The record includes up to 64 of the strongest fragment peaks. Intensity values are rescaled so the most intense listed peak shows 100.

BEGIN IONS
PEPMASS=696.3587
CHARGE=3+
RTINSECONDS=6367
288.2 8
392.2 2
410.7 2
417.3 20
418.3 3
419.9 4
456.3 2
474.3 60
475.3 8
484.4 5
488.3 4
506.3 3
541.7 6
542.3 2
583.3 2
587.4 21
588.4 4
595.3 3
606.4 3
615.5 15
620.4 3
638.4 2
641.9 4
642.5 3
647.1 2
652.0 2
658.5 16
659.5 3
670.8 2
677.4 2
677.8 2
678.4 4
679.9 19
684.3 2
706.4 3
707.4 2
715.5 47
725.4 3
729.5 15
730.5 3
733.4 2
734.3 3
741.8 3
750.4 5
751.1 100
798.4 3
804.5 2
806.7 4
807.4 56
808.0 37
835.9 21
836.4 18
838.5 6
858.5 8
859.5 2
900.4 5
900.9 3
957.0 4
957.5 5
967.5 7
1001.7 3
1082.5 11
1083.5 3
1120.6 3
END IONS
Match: [TMTpro]-AFDSLEDFEAAIGELR [secure, 99%]
Modified residues: a TMTpro tag on the N-terminus
Molecular formula: C87[13C]7H144N20[15N]2O31
Precursor mass error: -0.0 ppm
Cleavages seen: 12 of 15
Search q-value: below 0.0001
From protein: Transcriptional repressor NrdR (nrdR, A0A291QGL6)
Position in protein: 130-145
Taxon: Streptomyces formicae
Fragment matches:
| m/z | ion |
|---|---|
| 751.1 | b11(2+) |
| 474.3 | y4 |
| 807.4 | b12(2+) |
| 715.5 | b10(2+) |
| 835.9 | b13(2+) |
| 587.4 | y5 |
| 417.3 | y3 |
| 679.9 | b9(2+) |
| 658.5 | y6 |
| 729.5 | y7 |
| 615.5 | b8(2+) |
| 1082.5 | b7 |
| 475.3 | y4+i |
| 288.2 | y2 |
| 858.5 | y8 |
| 967.5 | b6 |
| 838.5 | b5 |
| 957.0 | b15(2+) |
| 588.4 | y5+i |
| 659.5 | y6+i |
| 620.4 | b3-H2O |
| 730.5 | y7+i |
| 1083.5 | b7+i |
| 418.3 | y3+i |
| 1120.6 | y10 |
| 638.4 | b3 |
| 859.5 | y8+i |
| 456.3 | y4-H2O |

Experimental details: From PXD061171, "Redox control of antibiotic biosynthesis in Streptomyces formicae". The sample under study is from Streptomyces formicae. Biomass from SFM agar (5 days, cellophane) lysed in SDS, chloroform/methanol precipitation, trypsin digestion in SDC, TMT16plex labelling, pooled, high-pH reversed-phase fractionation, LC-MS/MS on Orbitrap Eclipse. Sample conditions: material: whole-cell biomass; medium: SFM agar; time: 5 days growth. Peptides were produced with trypsin as the protease. Mass spectrometer: Orbitrap Eclipse. Fragmentation method: CID. The fragment scans are low resolution (about ±0.5 m/z).